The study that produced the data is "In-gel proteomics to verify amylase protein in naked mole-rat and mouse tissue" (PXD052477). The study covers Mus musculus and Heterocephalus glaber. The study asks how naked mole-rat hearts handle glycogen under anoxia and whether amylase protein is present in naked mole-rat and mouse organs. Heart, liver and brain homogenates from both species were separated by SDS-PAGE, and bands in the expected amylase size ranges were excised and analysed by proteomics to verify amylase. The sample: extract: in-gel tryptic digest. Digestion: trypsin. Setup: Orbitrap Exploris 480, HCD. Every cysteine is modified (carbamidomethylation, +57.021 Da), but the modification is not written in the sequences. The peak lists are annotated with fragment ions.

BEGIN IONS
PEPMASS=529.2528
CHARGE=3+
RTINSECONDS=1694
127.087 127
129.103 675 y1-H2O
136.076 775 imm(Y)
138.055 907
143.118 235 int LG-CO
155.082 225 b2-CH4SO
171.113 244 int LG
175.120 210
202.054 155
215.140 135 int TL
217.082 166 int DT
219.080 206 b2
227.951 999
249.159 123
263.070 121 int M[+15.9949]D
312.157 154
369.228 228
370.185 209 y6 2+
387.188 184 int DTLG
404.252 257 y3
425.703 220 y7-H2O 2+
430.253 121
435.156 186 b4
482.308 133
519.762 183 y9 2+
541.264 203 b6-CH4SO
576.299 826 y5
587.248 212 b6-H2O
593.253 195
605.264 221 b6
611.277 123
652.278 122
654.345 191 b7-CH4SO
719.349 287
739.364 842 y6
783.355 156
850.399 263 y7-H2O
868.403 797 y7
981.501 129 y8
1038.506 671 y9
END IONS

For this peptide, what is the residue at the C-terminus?
K (lysine).

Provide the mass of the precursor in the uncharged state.
Multiplying (m/z − 1.00728) by 3 gives a neutral mass of 1584.737 Da.

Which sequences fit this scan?
AM[+15.9949]DTLGIEYGDKEK
Probability: 99%

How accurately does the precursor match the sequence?
Calculation gives m/z 529.2520, hence an error of +1.5 ppm.

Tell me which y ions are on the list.
y3, y5, y6, y7, y8 and y9.

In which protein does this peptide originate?
Guanine nucleotide-binding protein G(o) subunit alpha (Gnao1, A0AAX6PBM9, Heterocephalus glaber), residues 87 to 100 (not unique: other genes encoding it, 1).

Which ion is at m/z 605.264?
m/z 605.264: b6, the first 6 residues (AMDTLG), charge 1+.